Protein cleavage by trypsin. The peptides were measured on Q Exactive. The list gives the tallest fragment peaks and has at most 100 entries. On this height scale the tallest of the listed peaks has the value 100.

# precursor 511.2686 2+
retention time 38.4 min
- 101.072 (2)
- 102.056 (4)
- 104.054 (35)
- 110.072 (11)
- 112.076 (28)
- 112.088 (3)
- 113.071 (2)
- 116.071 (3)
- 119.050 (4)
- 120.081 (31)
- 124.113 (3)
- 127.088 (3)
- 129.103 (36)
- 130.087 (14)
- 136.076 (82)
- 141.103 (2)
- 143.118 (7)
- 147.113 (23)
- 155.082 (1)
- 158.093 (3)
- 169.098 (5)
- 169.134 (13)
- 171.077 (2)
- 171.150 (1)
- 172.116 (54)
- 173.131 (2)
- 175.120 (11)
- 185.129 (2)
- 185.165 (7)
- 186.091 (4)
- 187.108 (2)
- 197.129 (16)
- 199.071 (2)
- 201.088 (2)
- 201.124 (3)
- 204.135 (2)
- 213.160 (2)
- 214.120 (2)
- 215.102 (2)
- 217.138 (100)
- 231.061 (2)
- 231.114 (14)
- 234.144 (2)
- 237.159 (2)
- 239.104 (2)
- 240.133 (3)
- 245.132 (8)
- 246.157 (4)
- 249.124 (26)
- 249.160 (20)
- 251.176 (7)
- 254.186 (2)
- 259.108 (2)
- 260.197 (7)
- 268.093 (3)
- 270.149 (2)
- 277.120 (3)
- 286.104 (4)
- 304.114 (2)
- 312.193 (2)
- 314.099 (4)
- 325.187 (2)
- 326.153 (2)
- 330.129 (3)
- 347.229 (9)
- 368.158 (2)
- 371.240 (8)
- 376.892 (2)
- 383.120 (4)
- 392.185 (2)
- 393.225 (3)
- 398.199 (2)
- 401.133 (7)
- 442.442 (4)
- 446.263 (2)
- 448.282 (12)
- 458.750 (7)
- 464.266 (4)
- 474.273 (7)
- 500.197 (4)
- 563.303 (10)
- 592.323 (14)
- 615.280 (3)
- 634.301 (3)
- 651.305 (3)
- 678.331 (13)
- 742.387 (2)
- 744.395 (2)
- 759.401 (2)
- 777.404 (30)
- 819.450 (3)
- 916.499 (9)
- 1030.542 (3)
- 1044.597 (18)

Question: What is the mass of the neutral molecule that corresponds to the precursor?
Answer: 1020.523 Da, calculated as (m/z − 1.00728) × 2.

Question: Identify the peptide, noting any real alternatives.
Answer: {"MIVDDTSLK": 0.99}

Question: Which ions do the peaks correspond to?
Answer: 104.05 (immonium M) | 129.10 (y1-H2O) | 130.09 (y1-NH3) | 147.11 (y1) | 217.14 (a2) | 245.13 (b2) | 260.20 (y2) | 286.10 (internal DTS-H2O) | 304.11 (internal DTS) | 330.13 (internal VDD) | 347.23 (y3) | 448.28 (y4) | 563.30 (y5) | 678.33 (y6) | 777.40 (y7)

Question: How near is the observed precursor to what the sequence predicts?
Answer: Computed m/z 511.2654, giving +6.4 ppm error.

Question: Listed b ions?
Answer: b2.